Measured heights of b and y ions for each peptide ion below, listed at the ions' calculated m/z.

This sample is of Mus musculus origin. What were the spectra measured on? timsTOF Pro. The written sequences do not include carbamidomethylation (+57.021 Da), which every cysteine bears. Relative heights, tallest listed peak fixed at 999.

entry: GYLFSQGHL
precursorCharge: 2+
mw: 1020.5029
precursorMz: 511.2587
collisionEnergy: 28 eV
productMz: [326.182, 334.176, 454.241, 541.273, 688.341, 696.335, 801.425]
y: [565, 462, 400, 882, 999, 282, 737]
assignment: ["y3", "b3", "y4", "y5", "y6", "b6", "y7"]

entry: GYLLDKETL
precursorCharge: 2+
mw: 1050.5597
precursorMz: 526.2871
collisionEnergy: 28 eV
productMz: [334.176, 362.192, 447.260, 490.287, 562.287, 605.314, 690.382, 718.398, 819.425, 831.482, 920.472]
y: [549, 362, 343, 381, 356, 824, 462, 999, 250, 793, 425]
assignment: ["b3", "y3", "b4", "y4", "b5", "y5", "b6", "y6", "b7", "y7", "b8"]

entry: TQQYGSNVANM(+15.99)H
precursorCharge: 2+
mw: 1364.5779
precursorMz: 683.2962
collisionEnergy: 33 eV
productMz: [303.112, 358.172, 417.155, 488.192, 521.235, 578.257, 587.261, 665.289, 701.304, 779.332, 788.336, 845.357, 878.400, 949.437, 1008.420]
y: [227, 951, 685, 555, 657, 97, 507, 121, 352, 256, 338, 999, 203, 48, 618]
assignment: ["y2", "b3", "y3", "y4", "b4", "b5", "y5", "b6", "y6", "b7", "y7", "y8", "b8", "b9", "y9"]

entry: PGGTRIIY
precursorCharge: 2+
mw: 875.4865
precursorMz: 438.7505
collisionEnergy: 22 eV
productMz: [295.165, 469.252, 564.350, 582.336, 665.398, 695.420, 722.420, 779.441]
y: [219, 244, 125, 152, 130, 376, 307, 999]
assignment: ["y2", "b5", "y4", "b6", "y5", "b7", "y6", "y7"]

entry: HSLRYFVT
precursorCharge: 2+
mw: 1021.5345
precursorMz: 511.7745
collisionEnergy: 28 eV
productMz: [494.283, 657.347, 685.367, 798.451, 804.415, 885.483, 903.484]
y: [414, 281, 260, 519, 999, 933, 403]
assignment: ["b4", "b5", "y5", "y6", "b6", "y7", "b7"]

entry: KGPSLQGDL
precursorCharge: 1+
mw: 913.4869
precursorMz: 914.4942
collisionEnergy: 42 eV
productMz: [432.209, 483.293, 611.351, 632.325, 668.373, 729.378, 783.400, 786.399]
y: [691, 850, 659, 425, 213, 627, 595, 999]
assignment: ["y4", "b5", "b6", "y6", "b7", "y7", "b8", "y8"]

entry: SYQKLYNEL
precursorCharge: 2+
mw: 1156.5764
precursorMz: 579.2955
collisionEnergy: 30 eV
productMz: [375.187, 379.161, 507.256, 538.251, 620.340, 651.335, 779.430, 783.404, 897.446, 907.488, 1026.489]
y: [282, 379, 338, 145, 524, 338, 999, 765, 588, 733, 298]
assignment: ["y3", "b3", "b4", "y4", "b5", "y5", "y6", "b6", "b7", "y7", "b8"]

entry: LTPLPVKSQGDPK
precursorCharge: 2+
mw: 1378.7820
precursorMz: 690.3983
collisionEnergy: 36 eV
productMz: [312.192, 425.276, 621.397, 631.305, 749.492, 759.400, 858.468, 955.521, 1068.605]
y: [715, 454, 261, 636, 375, 976, 465, 999, 431]
assignment: ["b3", "b4", "b6", "y6", "b7", "y7", "y8", "y9", "y10"]

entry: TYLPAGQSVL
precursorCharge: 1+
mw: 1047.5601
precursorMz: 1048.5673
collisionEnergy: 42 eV
productMz: [446.261, 503.282, 546.292, 603.314, 671.372, 731.372, 784.456, 818.404, 917.473]
y: [232, 219, 84, 350, 999, 316, 93, 169, 198]
assignment: ["y4", "y5", "b5", "b6", "y7", "b7", "y8", "b8", "b9"]

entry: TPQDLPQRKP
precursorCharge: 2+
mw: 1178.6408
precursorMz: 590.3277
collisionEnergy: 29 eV
productMz: [400.267, 442.193, 528.325, 555.277, 625.378, 738.462, 853.489, 981.548, 1078.600]
y: [166, 483, 183, 999, 383, 483, 716, 799, 666]
assignment: ["y3", "b4", "y4", "b5", "y5", "y6", "y7", "y8", "y9"]